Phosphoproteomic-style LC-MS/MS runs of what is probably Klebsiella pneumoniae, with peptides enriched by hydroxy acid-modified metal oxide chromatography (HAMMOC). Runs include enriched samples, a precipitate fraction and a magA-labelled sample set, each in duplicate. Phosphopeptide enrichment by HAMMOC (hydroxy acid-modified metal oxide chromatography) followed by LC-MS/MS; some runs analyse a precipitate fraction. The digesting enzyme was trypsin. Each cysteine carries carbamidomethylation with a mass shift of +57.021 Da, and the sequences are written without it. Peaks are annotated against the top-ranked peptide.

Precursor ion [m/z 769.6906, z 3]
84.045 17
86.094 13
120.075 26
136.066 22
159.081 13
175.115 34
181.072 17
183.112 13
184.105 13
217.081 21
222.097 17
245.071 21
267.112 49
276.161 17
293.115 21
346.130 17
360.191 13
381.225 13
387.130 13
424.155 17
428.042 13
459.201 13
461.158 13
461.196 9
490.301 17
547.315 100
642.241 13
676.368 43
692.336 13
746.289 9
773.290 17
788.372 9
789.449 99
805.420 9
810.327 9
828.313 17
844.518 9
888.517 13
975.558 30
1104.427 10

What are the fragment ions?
[(84.05, "immonium E-H2O"), (86.09, "immonium L/I"), (175.12, "y1"), (217.08, "internal ES"), (267.11, "a2"), (276.16, "y2"), (293.12, "internal YE"), (360.19, "y3-NH3"), (424.16, "b3"), (490.30, "y4"), (547.32, "y5"), (676.37, "y6"), (773.29, "b6"), (789.45, "y7"), (888.52, "y8"), (975.56, "y9"), (1104.43, "b9")]

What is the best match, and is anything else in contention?
MYEFSDMAEVESVLEGLTTR (confident, 99%)